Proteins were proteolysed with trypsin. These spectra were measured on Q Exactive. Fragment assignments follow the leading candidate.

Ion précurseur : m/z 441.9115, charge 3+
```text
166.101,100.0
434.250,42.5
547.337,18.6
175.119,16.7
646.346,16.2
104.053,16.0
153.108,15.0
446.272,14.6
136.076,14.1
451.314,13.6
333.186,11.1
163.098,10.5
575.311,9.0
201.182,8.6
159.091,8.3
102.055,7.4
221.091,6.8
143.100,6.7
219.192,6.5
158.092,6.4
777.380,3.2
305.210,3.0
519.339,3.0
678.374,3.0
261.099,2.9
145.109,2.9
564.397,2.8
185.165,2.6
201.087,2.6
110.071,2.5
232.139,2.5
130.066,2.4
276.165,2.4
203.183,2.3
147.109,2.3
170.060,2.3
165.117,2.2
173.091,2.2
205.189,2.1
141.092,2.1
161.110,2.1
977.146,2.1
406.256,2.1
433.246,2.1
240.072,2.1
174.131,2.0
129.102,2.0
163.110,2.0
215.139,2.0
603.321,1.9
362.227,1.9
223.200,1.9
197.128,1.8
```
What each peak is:
ion	m/z
y_1	175.119
y_2	232.139
y_3	333.186
y_4	446.272
y_5	575.311
y_6	646.346
y_7	777.380
b_1	434.250
b_2	547.337
b_3	678.374
y_1-NH3	158.092
a_1	406.256
a_2	519.339
imm. E	102.055
imm. M	104.053
intact tag	305.210
Proposed sequence: (itraq8)-EIMAELTGR
Certainty: very strong, 99%
Formula: C49[13C]7H98N15[15N]O18S; Organism: Ctenopharyngodon idella; Residues whose order the peaks leave open: none